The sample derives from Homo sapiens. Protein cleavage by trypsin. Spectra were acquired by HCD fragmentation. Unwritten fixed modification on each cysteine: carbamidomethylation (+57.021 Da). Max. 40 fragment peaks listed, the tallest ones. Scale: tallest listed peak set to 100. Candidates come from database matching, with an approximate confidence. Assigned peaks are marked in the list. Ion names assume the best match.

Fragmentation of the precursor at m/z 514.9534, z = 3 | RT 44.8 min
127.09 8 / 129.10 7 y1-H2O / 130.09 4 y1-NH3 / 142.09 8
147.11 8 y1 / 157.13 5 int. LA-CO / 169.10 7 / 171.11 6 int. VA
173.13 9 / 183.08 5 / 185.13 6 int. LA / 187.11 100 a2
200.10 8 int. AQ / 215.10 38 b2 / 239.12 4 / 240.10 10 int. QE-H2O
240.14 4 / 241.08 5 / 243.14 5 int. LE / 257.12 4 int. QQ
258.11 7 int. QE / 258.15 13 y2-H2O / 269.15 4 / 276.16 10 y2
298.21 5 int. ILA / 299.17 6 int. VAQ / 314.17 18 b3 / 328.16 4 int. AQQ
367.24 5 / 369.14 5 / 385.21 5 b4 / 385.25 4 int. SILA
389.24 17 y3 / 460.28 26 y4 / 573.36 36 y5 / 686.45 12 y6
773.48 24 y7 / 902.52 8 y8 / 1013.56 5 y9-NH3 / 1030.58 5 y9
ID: DVVAQQESILALEK (confident)
PTMs: none; Formula: C67H115N17O24; Monoisotopic mass: 1541.8301 Da; Precursor mass error: +5.4 ppm; Explained intensity: 87%; From protein: Transcription initiation factor TFIID subunit 2 (TAF2, Q6P1X5); Residues: 658-671; Protein's organism: Homo sapiens; Observed mass: 1541.838 Da; Residues whose order the peaks leave open: D1-V2